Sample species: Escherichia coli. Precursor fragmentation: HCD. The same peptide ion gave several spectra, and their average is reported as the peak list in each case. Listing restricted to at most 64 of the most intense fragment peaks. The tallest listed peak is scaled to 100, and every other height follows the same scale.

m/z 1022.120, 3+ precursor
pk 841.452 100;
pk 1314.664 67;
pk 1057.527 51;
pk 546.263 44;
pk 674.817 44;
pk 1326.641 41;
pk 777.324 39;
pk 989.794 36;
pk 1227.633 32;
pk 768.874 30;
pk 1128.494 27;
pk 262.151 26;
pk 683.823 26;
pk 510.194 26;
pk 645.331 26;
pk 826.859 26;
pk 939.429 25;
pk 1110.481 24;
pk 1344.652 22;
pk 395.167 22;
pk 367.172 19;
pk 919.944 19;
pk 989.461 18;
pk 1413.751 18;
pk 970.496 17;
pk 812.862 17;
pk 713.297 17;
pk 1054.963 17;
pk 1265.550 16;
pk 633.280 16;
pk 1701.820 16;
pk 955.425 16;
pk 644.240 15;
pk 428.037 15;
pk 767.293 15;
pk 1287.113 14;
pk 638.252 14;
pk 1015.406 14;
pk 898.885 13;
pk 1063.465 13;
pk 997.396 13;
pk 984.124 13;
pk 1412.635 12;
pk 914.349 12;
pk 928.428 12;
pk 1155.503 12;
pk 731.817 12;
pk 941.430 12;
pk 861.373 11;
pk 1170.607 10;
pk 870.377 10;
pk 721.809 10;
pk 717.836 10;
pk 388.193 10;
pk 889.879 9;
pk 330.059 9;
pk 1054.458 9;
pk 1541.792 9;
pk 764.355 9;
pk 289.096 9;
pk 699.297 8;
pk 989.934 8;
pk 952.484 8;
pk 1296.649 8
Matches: {"GEAHDQEFTIHC[+57.0215]QVSGLSEPVVGTGS[+79.9663]SR": 0.80, "GEAHDQEFTIHC[+57.0215]QVSGLSEPVVGTGSS[+79.9663]R": 0.15, "GEAHDQEFTIHC[+57.0215]QVSGLSEPVVGT[+79.9663]GSSR": 0.05}
Localization is not certain.
Source protein: Ribonuclease 3 (rnc, P0A7Y0)
Location: 181-208
Explained peaks for the first candidate:
262.151 → y2
644.240 → y6
939.429 → y9
1155.503 → y11
1412.635 → y14
395.167 → b4
510.194 → b5
638.252 → b6
767.293 → b7
1015.406 → b9
1128.494 → b10
1265.550 → b11
633.280 → b11^2
713.297 → b12^2
777.324 → b13^2
826.859 → b14^2
870.377 → b15^2
898.885 → b16^2
955.425 → b17^2
1063.465 → b19^2
388.193 → y4-H3PO4
546.263 → y6-H3PO4
645.331 → y7-H3PO4
841.452 → y9-H3PO4
970.496 → y10-H3PO4
1057.527 → y11-H3PO4
1170.607 → y12-H3PO4
1227.633 → y13-H3PO4
1314.664 → y14-H3PO4
1541.792 → y16-H3PO4
1701.820 → y17-H3PO4
919.944 → y18-H3PO4^2
997.396 → b9-H2O
1110.481 → b10-H2O
861.373 → b15-H2O^2
889.879 → b16-H2O^2
989.934 → b18-H2O^2
1054.458 → b19-H2O^2
367.172 → a4
989.461 → precursor-H3PO4^3
289.096 → int C[+57.0215]Q
989.794 → precursor-H3PO4^3 iso1
1054.963 → b19-H2O^2 iso1